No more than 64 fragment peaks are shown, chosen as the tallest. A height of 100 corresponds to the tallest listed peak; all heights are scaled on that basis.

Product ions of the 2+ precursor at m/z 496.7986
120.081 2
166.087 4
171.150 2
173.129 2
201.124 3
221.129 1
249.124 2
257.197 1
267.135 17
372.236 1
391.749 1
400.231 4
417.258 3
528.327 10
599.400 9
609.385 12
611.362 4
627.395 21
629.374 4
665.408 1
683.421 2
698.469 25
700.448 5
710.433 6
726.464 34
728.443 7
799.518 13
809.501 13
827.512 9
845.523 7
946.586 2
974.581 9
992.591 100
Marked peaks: 166.09 y1 +F, 267.14 y2 +T, 400.23 b4, 528.33 b5 +K, 627.40 b6 +V, 726.46 b7 +V, 827.51 b8 +T, 249.12 y2-H2O, 609.39 b6-H2O, 809.50 b8-H2O, 372.24 a4, 599.40 a6, 698.47 a7, 799.52 a8, 992.59 parent, 120.08 imm. F
First choice: RSGVKVVTF
Probability correct: 99%
PTMs: none; Molecular formula: C45H77N13O12; Theoretical neutral mass: 991.5815 Da; Error: +1.2 ppm; Bond coverage: 5 of 8; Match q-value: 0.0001; Source protein: Complement C1q subcomponent subunit C (C1QC, P02747); Location: 184-192; Neutral mass: 991.583 Da; Order taken from the database: R1-V4

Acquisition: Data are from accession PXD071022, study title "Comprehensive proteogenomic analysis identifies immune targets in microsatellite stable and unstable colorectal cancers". Sample origin: Homo sapiens. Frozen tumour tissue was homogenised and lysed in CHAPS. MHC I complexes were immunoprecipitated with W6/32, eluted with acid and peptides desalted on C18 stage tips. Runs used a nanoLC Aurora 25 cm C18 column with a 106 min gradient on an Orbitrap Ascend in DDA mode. Note that the peptides were measured with no protease digestion. Source instrument: Orbitrap Ascend.